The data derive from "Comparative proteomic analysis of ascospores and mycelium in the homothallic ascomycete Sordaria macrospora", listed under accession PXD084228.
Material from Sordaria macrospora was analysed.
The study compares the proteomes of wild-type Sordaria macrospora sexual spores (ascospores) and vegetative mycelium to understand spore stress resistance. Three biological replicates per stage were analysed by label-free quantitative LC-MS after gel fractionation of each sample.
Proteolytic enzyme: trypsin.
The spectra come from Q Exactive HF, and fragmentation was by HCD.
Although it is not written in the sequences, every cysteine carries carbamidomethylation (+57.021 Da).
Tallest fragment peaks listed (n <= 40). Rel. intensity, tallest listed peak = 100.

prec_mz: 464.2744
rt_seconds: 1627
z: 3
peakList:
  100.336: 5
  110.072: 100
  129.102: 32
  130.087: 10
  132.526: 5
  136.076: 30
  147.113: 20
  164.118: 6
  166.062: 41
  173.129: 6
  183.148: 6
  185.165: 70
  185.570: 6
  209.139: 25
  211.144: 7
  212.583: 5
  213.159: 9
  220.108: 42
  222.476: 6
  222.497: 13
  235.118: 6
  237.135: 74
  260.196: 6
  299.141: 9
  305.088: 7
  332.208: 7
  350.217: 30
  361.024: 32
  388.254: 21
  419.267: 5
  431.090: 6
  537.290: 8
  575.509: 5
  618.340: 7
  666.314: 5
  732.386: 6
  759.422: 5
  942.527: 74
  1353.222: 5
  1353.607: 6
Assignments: 147.113 -> y1 +K, 260.196 -> y2 +L, 388.254 -> y4 +GA, 618.340 -> y6 +TE, 732.386 -> y7 +N, 942.527 -> y9 +PL, 213.159 -> b2 +VI, 129.102 -> y1-18, 130.087 -> y1-17, 185.165 -> a2, 183.148 -> int. PL-28, 209.139 -> int. VH-28, 211.144 -> int. PL, 235.118 -> int. HP, 237.135 -> int. VH, 350.217 -> int. IVH, 110.072 -> H immonium
Top hit: VIVHPLNTEGALK
Probability correct: 98%
Elemental formula: C63H107N17O18
Precursor error: +2.4 ppm
Explained intensity: 66%
Backbone bonds with an ion: 7 of 12
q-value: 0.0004
Measured neutral mass: 1389.801 Da
Residues the ladder does not order: V1-I2, V3-H4, P5-L6, T8-E9, G10-A11